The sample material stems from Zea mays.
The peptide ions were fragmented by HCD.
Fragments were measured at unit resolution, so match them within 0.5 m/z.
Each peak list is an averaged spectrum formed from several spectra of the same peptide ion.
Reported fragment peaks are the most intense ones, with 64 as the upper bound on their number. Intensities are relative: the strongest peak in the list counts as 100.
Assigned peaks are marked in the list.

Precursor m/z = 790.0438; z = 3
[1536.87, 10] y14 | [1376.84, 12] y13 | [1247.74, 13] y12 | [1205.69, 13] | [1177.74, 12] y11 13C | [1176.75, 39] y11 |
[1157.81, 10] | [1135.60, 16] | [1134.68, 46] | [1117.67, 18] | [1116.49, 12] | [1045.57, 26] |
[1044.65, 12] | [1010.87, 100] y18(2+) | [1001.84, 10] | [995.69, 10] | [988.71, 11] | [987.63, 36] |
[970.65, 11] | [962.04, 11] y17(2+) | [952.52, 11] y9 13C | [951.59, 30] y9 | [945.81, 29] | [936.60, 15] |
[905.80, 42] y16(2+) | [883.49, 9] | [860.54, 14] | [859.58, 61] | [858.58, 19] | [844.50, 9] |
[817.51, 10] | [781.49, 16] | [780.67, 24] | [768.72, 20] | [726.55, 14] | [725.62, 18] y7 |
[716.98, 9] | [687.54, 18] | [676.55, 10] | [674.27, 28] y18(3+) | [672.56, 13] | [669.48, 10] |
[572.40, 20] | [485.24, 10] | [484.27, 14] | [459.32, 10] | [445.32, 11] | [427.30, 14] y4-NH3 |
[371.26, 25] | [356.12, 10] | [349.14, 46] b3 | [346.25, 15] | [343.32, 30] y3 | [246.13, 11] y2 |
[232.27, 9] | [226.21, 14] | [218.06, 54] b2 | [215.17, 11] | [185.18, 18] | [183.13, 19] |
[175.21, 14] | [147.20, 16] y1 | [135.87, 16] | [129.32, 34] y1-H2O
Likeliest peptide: C(cam)GMPLC(cam)IC(cam)EAPKPEPSPTPVK, probability 0.99
Mods: carbamidomethylation on C1, carbamidomethylation on C6 and carbamidomethylation on C8; Chemical formula: C101H166N26O31S4; Calculated monoisotopic mass: 2367.1095 Da; Share of listed intensity explained: 42%